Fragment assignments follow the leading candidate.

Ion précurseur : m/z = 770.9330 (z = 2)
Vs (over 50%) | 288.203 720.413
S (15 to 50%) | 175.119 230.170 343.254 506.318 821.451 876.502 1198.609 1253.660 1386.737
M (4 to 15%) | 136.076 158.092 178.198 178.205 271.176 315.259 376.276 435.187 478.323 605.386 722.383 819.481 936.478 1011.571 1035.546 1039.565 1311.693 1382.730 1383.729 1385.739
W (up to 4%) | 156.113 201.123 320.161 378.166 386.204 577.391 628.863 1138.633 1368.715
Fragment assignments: Y immonium at 136.076 | y1-NH3 at 158.092 | y1 at 175.119 | intact tag at 230.170 | y2-NH3 at 271.176 | y2 at 288.203 | a1 at 315.259 | internal VGY at 320.161 | b1 at 343.254 | internal YVD at 378.166 | y3-NH3 at 386.204 | internal DVGY at 435.187 | a2 at 478.323 | b2 at 506.318 | a3 at 577.391 | b3 at 605.386 | b4 at 720.413 | y6 at 722.383 | b5 at 819.481 | y7 at 821.451 | b6 at 876.502 | y8 at 936.478 | a7 at 1011.571 | y9 at 1035.546 | b7 at 1039.565 | b8 at 1138.633 | y10 at 1198.609 | b9 at 1253.660
Best match: [TMT6plex]-LYVDVGYVDLR [0.99]
PTMs: a TMT 6/10/11-plex tag on the N-terminus
Formula: C69[13C]4H114N15[15N]O20
Monoisotopic mass: 1539.8500 Da
Precursor mass error: +0.9 ppm
Cleavages seen: 10 of 10
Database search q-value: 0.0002
Protein match: Solute carrier organic anion transporter family member 1B2 (Slco1b2, Q9JJL3)
Species: Mus musculus
Measured neutral mass: 1539.851 Da

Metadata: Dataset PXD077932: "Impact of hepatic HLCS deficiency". The material is from Mus musculus. Experimental condition: run type: fraction series; material: liver; genotype: Hlcs floxed; time: 24 h fasted; tmt mix: eGFP-injected control and iCre-injected Hlcs liver knockout; fraction: 6. Proteins were digested with trypsin. Peptides were fragmented with HCD and the spectra were recorded on Orbitrap Fusion Lumos.